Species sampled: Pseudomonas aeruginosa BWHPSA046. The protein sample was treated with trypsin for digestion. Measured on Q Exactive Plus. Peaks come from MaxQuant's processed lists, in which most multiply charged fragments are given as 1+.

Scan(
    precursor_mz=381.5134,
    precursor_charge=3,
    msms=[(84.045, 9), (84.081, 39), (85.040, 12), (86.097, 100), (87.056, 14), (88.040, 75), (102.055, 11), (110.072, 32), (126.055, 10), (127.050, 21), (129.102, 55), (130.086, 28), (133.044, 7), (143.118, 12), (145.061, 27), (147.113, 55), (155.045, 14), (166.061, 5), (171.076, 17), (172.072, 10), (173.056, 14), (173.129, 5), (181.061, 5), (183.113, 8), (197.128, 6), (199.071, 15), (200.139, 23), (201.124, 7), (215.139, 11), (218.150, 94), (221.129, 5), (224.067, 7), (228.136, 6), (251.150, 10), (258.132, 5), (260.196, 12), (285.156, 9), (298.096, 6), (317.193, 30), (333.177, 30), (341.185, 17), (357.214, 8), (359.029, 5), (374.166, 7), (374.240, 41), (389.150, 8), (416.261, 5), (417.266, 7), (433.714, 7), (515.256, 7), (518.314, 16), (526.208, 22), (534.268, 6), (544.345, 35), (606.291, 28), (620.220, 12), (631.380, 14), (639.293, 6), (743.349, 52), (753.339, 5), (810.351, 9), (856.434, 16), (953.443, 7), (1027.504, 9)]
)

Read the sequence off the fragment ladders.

The 3+ precursor at m/z 381.5134 corresponds to a neutral mass of 1141.518 Da.

y ladder as read from the C-terminus, with water plus a proton (19.018) as the base:
y1 147.113: +128.095 = K
y2 218.150: +71.037 = A
y3 333.177: +115.027 = D
y5 606.291: +273.114 = a gap that fits C(+57.02) + L/I, or S + W (order open)
y6 743.349: +137.058 = H
y7 856.434: +113.085 = L/I
y9 1027.504: +171.070 = a gap that fits G + N (order open)
Going from the last y ion to the whole peptide (MH+): 115.02 = D

Reading from the N-terminal end, the b series starts at a proton (1.007):
b2 173.056: +172.049 = a gap that fits D + G (order open)
b? 810.351: +637.295 = a gap, not read here
Final b -> MH+ less water: 314.16 = a gap that fits K + W (order open)

b 173.056 plus y 1027.504 differs from the neutral mass plus two protons by 57.03 = G
b 173.056 plus y 856.434 differs from the neutral mass plus two protons by 114.04 = N

Combined: DGNLH{273.114}DAK. These steps give only the mass of each gap. Each L may be isoleucine.

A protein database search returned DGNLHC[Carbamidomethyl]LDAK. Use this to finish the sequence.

273.114 Da is C[Carbamidomethyl]L, whose residues add up to 273.115.
Whole peptide: calculated 1141.519 Da, measured 1141.518.

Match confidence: 99%
Peaks accounted for: 84.081 (immonium K-NH3) | 86.097 (immonium L/I) | 87.056 (immonium N) | 88.040 (a_1) | 110.072 (immonium H) | 129.102 (y_1-H2O) | 130.086 (y_1-NH3) | 133.044 (immonium C(cam)) | 145.061 (a_2) | 147.113 (y_1) | 155.045 (b_2-H2O) | 172.072 (internal GN) | 173.056 (b_2) | 200.139 (y_2-H2O) | 201.124 (y_2-NH3) | 218.150 (y_2) | 228.136 (internal NL) | 251.150 (internal LH) | 285.156 (internal GNL) | 298.096 (internal HC[Carbamidomethyl]) | 333.177 (y_3) | 389.150 (internal C[Carbamidomethyl]LD) | 526.208 (internal HC[Carbamidomethyl]LD) | 606.291 (y_5) | 743.349 (y_6) | 810.351 (b_7) | 856.434 (y_7) | 953.443 (y_8-NH3) | 1027.504 (y_9)